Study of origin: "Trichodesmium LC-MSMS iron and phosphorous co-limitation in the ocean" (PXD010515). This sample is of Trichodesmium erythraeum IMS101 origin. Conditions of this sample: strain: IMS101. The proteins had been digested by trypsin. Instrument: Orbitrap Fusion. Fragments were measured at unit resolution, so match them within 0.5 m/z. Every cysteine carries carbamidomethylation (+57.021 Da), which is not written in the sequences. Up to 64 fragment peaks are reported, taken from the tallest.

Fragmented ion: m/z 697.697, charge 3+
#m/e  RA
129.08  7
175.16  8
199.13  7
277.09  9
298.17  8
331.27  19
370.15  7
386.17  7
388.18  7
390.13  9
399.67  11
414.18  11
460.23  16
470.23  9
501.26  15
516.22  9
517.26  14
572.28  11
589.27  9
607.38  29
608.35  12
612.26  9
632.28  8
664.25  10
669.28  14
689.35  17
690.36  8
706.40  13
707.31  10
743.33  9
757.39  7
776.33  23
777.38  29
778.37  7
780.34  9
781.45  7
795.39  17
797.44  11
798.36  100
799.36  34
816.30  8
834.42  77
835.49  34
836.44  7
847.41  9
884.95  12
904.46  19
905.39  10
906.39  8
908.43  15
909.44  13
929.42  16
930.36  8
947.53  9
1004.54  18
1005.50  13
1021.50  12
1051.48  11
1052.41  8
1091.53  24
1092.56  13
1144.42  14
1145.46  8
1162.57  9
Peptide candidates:
1) DGKISPAEMASGLGAVFELAK, probability 99%
Molecular formula: C92H151N23O30S
Intensity explained: 65%
Bonds covered: 14 of 20
Order not fixed by the main ion series: D1-I4, P6-A7, L19-K21
Matched peaks: 129.08 -> y1-H2O; 331.27 -> y3; 386.17 -> a4; 399.67 -> b8²⁺; 414.18 -> b4; 460.23 -> y4; 501.26 -> b5; 589.27 -> y5-H2O; 607.38 -> y5; 608.35 -> y5 isotope; 669.28 -> b7; 689.35 -> y6-NH3; 690.36 -> y6-NH3 isotope; 706.40 -> y6; 743.33 -> b16²⁺; 777.38 -> y7; 778.37 -> y7 isotope; 780.34 -> b8-H2O; 798.36 -> b8; 799.36 -> b8 isotope; 834.42 -> y8; 835.49 -> y8 isotope; 929.42 -> b9; 930.36 -> b9 isotope; 947.53 -> y9; 1004.54 -> y10; 1005.50 -> y10 isotope; 1091.53 -> y11; 1092.56 -> y11 isotope; 1144.42 -> b12; 1145.46 -> b12 isotope; 1162.57 -> y12